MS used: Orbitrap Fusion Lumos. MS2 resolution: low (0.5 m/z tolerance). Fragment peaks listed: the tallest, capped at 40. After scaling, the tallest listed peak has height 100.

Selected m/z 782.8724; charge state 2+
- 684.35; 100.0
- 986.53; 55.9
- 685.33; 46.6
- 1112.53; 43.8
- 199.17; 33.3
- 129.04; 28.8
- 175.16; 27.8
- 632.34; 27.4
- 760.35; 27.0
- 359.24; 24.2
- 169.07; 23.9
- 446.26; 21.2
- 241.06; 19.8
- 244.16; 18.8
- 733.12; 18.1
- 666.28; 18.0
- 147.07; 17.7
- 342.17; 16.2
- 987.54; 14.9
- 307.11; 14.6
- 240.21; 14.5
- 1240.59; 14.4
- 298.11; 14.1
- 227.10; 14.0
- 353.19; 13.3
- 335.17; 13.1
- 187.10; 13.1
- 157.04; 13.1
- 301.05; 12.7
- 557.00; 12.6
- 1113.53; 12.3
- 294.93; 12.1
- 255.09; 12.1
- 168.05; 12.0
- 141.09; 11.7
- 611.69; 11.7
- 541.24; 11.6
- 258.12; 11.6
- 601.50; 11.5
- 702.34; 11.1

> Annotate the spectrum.
- y1 +R, 175.16
- y4 +AVT, 446.26
- y6 +GE, 632.34
- y7 +Q, 760.35
- y9 +PE, 986.53
- b2 +LL, 227.10
- y1-H2O, 157.04
- y2-H2O, 258.12
- y11-H3PO4, 1112.53
- y11-H3PO4++, 557.00
- y12-H3PO4, 1240.59
- a2, 199.17
- y9 isotope, 987.54
- y11-H3PO4 isotope, 1113.53

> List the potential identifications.
LLQGS[+79.9663]PEQGEAVTR (confidence 0.99)

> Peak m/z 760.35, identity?
The m/z 760.35 peak is y7, meaning the last 7 residues (QGEAVTR), charge 1+.

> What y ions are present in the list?
y1, y4, y6, y7 and y9.

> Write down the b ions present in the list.
b2.

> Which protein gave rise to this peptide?
U6 snRNA (guanine-N(2))-methyltransferase THUMPD2 (Thumpd2, Q9CZB3), residues 168 to 181.